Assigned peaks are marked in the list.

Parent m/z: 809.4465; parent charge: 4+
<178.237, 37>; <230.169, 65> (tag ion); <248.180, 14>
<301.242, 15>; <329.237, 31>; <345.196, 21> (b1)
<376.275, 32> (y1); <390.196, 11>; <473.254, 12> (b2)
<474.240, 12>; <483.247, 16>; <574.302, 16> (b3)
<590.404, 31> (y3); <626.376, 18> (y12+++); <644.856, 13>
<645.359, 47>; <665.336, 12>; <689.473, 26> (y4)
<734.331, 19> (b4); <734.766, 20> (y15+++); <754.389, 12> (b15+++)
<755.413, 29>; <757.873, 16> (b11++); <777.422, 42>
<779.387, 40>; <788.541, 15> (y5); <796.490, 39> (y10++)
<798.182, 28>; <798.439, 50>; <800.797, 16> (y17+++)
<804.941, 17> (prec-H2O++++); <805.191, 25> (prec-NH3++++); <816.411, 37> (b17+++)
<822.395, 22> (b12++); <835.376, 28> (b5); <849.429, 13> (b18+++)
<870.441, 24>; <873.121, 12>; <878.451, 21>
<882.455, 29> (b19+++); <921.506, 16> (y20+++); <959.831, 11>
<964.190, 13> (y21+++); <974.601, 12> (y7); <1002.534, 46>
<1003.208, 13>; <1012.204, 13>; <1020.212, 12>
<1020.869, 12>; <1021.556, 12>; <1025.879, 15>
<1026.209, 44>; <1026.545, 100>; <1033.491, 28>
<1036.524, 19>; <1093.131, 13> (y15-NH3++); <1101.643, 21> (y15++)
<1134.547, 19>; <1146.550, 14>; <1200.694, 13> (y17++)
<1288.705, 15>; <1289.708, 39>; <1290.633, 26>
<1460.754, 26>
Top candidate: (tmt)-DQTC(cam)TPTPVEREPYK(tmt)GEVVTLK(tmt) (firm, 99%)
Elemental formula: C134[13C]12H239N32[15N]3O44S
Error: -0.2 ppm
Intensity explained: 40%
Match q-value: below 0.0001
From protein: Amidohydrolase-related domain-containing protein (DPYS, A0ABI7YJM2)
Organism: Felis catus
Neutral mass: 3233.757 Da
Stretches of unproven order: P6-T7, P8-E10, P13-K15, G16-E17, T20-L21

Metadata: In terms of species, the sample is from Felis catus. Enzymatic digestion was performed using trypsin. The mass spectrometer used for acquisition was Orbitrap Fusion Lumos.